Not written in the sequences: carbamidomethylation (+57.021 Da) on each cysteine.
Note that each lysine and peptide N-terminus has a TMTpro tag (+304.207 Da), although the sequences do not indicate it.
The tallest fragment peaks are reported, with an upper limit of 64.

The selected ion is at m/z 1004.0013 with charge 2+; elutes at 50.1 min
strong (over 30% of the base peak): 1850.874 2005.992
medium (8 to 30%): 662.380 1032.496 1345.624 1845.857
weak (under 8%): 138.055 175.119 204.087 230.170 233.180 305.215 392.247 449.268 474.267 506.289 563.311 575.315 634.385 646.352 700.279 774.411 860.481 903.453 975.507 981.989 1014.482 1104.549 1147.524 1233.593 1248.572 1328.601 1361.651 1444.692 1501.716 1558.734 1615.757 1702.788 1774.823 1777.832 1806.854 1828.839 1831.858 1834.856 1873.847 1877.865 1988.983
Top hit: SGGGVPTDEEQATGLER (high, 99%)
Mods: only the fixed ones
Theoretical neutral mass: 2005.9877 Da
Matched intensity: 39%
Protein: Cytochrome c oxidase subunit 5B, mitochondrial (Cox5b, P12075)
Residues: 33-49
Neutral mass: 2005.988 Da
Specificity: one end was not made by the enzyme
Annotation: 1345.624 = y12, 662.380 = b5, 1032.496 = y9, 634.385 = a5, 563.311 = b4, 1615.757 = y16, 175.119 = y1, 975.507 = b8, 774.411 = y7, 392.247 = b1, 903.453 = y8, 1233.593 = b10, 1558.734 = y15, 1501.716 = y14, 1147.524 = y10, 1104.549 = b9, 474.267 = y4, 646.352 = y6, 575.315 = y5, 305.215 = cleaved tag, 1328.601 = y12-17, 1361.651 = b11, 1444.692 = y13, 1248.572 = y11, 506.289 = b3, 449.268 = b2, 700.279 = internal PTDEEQ, 1014.482 = y9-18, 860.481 = b7

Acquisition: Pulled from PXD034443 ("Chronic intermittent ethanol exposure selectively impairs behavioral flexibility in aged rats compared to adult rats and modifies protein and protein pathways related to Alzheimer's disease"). The sample was taken from Rattus norvegicus. Sample conditions: material: hippocampus; time: young adult (8 weeks old at start); tmt mix: ethanol gavage and water gavage rats; fraction: 3. The protein sample was treated with trypsin for digestion. The instrument used was Q Exactive HF.